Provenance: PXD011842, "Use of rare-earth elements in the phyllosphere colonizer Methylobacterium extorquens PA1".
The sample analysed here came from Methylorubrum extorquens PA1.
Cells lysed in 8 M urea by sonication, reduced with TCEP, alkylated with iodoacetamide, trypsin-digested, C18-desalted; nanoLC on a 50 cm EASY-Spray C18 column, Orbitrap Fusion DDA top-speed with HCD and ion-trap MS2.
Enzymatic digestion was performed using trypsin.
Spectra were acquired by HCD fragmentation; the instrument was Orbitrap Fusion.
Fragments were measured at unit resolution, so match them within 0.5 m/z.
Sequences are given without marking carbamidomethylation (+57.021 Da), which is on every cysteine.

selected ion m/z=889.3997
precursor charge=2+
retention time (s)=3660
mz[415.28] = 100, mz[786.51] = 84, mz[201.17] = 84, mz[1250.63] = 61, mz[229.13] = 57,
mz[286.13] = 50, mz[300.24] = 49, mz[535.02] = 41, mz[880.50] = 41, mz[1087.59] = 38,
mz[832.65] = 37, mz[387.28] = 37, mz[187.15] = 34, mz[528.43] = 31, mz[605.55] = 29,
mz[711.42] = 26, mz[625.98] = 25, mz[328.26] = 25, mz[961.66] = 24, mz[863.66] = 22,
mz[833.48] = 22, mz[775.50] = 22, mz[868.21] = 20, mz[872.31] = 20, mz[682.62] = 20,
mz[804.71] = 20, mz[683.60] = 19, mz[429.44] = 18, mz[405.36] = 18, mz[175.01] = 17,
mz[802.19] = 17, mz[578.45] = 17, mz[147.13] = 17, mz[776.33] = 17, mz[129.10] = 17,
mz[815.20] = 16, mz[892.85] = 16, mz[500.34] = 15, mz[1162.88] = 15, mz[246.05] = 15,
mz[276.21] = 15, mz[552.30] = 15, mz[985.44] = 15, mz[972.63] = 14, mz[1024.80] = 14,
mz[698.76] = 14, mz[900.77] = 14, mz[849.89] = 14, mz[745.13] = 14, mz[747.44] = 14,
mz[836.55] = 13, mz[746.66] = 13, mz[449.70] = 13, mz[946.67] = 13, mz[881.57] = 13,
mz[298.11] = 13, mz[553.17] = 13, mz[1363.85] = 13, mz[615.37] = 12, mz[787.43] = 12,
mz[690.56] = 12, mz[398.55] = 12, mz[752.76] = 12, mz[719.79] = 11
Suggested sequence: DIGEIYDADPHFEEK, almost certain, 99%
Molecular formula: C79H112N18O29
Intensity explained: 50%
Bonds covered: 11 of 14
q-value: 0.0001
Measured neutral mass: 1776.785 Da
Fragment assignments: 129.10 [y1-H2O]; 147.13 [y1]; 201.17 [a2]; 229.13 [b2]; 276.21 [y2]; 286.13 [b3]; 387.28 [a4 or y3-H2O]; 405.36 [y3]; 415.28 [b4]; 500.34 [a5]; 528.43 [b5]; 552.30 [y4]; 625.98 [y10^2+]; 682.62 [y11^2+]; 775.50 [y13^2+]; 786.51 [y6]; 787.43 [y6 M+1]; 880.50 [p-H2O^2+]; 972.63 [y8]; 1087.59 [y9]; 1250.63 [y10]; 1363.85 [y11]